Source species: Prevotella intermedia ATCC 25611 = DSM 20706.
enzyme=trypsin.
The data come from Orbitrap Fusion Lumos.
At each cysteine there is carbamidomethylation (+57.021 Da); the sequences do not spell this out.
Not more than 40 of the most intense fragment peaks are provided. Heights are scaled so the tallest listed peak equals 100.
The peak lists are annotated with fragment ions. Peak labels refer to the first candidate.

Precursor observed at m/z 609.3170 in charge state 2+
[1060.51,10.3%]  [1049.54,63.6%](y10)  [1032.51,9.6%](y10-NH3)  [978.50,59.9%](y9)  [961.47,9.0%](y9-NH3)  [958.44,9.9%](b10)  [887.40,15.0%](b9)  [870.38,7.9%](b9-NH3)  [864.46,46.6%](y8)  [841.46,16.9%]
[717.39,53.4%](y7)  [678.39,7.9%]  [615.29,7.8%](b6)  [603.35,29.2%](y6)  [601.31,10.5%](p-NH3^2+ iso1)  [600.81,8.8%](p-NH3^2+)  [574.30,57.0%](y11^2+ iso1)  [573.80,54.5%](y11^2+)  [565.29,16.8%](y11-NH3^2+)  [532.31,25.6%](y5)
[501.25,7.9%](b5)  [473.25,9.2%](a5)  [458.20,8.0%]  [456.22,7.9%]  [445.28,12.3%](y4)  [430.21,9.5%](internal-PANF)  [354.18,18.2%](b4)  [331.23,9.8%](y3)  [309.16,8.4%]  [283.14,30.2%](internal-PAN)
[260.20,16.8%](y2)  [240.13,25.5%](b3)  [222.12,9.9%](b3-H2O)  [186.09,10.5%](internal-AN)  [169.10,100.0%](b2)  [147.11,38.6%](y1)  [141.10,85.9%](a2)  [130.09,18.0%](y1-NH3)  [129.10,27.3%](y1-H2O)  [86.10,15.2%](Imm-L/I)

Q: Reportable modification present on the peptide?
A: No.

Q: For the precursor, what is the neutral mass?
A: Evaluating 2 × (m/z − 1.00728) gives 1216.619 Da.

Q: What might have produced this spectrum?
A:
#1 APANFNASNAIK	0.99

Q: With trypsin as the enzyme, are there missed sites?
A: Missed cleavages: none.

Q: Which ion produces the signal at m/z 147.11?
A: The peak at m/z 147.11 belongs to y1, i.e. the last residue (K), charge 1+.